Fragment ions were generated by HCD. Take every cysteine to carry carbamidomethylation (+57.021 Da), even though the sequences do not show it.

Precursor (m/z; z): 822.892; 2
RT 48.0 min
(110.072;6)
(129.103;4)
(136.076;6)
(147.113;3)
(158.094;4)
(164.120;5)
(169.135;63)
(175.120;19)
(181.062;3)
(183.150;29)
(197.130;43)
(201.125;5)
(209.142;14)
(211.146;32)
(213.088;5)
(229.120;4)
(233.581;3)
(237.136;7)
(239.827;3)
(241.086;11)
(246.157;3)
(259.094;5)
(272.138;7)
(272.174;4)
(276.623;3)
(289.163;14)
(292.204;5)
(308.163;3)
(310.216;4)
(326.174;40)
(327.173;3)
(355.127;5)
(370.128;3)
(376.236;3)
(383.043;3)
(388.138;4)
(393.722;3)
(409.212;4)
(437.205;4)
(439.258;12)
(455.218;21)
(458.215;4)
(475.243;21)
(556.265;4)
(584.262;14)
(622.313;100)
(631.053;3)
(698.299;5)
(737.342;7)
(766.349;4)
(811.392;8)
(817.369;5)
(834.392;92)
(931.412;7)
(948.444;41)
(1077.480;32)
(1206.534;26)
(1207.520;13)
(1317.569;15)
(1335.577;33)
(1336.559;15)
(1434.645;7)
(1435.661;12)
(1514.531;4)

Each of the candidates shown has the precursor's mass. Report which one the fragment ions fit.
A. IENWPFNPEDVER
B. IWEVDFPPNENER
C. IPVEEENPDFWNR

C

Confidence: 99%
Peak labels:
158.094	y1-NH3
169.135	int. PV-CO
175.120	y1
183.150	a2
197.130	int. PV
201.125	int. VE-CO
211.146	b2
213.088	int. PD
229.120	int. VE
241.086	int. EE-H2O
259.094	int. EE
272.138	y2-NH3
289.163	y2
292.204	b3-H2O
308.163	int. PVE-H2O
310.216	b3
326.174	int. PVE
370.128	int. EEE-H2O
388.138	int. EEE
439.258	b4
455.218	int. PVEE
458.215	y3-NH3
475.243	y3
584.262	int. PVEEE
622.313	y4
698.299	int. PVEEEN
737.342	y5
766.349	y12 2+
811.392	b7
817.369	y6-NH3
834.392	y6
931.412	y7-NH3
948.444	y7
1077.480	y8
1206.534	y9
1317.569	y10-H2O
1335.577	y10
1434.645	y11